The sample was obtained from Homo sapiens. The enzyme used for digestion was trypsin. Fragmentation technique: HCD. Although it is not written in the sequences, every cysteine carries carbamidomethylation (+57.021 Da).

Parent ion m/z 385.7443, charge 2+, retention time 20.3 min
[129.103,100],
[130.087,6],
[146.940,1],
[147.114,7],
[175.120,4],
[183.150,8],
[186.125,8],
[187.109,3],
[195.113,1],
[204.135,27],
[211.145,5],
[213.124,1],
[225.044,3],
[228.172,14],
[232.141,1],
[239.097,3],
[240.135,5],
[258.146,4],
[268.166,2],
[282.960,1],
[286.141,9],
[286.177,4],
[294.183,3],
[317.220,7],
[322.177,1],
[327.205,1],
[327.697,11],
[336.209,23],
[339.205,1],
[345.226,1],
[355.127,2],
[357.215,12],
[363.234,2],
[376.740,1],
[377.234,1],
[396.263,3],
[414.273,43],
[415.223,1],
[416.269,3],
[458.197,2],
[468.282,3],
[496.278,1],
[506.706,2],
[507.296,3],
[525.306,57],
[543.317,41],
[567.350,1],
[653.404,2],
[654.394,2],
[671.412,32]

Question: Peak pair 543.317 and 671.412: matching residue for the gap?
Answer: The gap comes to 128.095. The residue that fits is lysine (K), residue mass 128.095.

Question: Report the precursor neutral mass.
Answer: It comes to 769.474 Da, via (m/z − 1.00728) × 2.

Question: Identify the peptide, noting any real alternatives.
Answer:
- VKEPIGK, 0.99

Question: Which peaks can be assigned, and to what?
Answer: 129.103: y1-H2O+ | 130.087: y1-NH3+ | 147.114: y1+ | 186.125: y2-H2O+ | 187.109: y2-NH3+ | 204.135: y2+ | 211.145: b2-NH3+ | 228.172: b2+ | 240.135: int KE-H2O | 258.146: int KE | 268.166: int PIG | 317.220: y3+ | 327.205: y6-H2O++ | 327.697: y6-NH3++ | 336.209: y6++ | 339.205: b3-H2O+ | 357.215: b3+ | 376.740: parent-H2O++ | 377.234: parent-NH3++ | 396.263: y4-H2O+ | 414.273: y4+ | 468.282: int KEPI | 525.306: y5-H2O+ | 543.317: y5+ | 567.350: b5+ | 653.404: y6-H2O+ | 671.412: y6+

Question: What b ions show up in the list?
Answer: b2, b3 and b5.

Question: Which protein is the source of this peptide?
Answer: Protein-arginine deiminase type-1 (PADI1, Q9ULC6), residues 59 to 65.

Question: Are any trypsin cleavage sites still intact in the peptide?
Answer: Uncut after K2; total 1.

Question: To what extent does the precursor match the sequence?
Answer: The m/z calculates to 385.7422, so the error is +5.5 ppm.